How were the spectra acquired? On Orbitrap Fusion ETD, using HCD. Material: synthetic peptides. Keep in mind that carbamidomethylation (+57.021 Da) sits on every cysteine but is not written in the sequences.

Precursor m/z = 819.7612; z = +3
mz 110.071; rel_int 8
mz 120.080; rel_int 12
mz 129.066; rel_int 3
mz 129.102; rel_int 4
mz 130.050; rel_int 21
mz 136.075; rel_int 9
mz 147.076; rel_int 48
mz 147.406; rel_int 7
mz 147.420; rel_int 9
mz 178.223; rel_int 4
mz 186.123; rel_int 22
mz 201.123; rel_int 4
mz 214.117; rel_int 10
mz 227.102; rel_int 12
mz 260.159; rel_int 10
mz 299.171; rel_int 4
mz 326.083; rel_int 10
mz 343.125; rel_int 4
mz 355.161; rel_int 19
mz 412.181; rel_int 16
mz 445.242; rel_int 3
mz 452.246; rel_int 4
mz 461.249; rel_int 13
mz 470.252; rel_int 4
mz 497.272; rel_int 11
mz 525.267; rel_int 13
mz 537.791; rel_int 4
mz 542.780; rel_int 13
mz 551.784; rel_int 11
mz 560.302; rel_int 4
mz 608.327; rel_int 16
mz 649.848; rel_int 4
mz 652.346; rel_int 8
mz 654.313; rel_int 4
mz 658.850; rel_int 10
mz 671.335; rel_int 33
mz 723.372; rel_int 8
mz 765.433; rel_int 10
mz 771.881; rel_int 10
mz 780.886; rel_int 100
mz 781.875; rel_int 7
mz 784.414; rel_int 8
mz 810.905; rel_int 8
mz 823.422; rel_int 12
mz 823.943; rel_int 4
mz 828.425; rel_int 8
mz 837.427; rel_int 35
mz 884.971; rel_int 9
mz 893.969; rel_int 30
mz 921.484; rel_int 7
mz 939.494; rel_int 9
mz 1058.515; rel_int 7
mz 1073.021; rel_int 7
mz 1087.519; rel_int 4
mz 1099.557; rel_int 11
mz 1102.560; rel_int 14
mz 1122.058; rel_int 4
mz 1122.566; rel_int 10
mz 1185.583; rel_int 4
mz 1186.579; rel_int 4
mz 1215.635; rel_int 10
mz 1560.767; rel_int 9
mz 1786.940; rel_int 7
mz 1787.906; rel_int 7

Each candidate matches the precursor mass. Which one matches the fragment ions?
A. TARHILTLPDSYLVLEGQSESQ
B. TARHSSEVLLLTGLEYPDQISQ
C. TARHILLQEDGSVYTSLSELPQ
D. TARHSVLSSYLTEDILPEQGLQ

D fits best. For the b and y ions, the match counts are 1 for A, 1 for B, 1 for C and 21 for D.

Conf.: 99%
Identified fragments: 780.886 b_14^2; 147.076 y_1; 837.427 b_15^2; 671.335 y_6; 893.969 b_16^2; 130.050 y_1-NH3; 355.161 int. PEQ; 412.181 int. PEQG; 608.327 b_11^2; 1102.560 b_10; 542.780 b_10-H2O^2; 461.249 b_9-H2O^2; 525.267 int. PEQGL; 227.102 int. PE; 1099.557 b_20^2; 551.784 b_10^2; 765.433 b_7; 1215.635 b_11; 658.850 b_12^2; 771.881 b_14-H2O^2; 260.159 y_2; 136.075 immonium Y; 1560.767 b_14; 884.971 b_16-H2O^2; 939.494 b_9; 723.372 b_13^2; 784.414 y_7; 110.071 immonium H; 652.346 b_6; 828.425 b_15-H2O^2; 1787.906 y_16-H2O; 1786.940 b_16; 921.484 b_9-H2O; 299.171 y_3-H2O; 654.313 y_6-NH3; 470.252 b_9^2; 649.848 b_12-H2O^2; 201.123 int. LS; 129.066 y_1-H2O; 445.242 y_4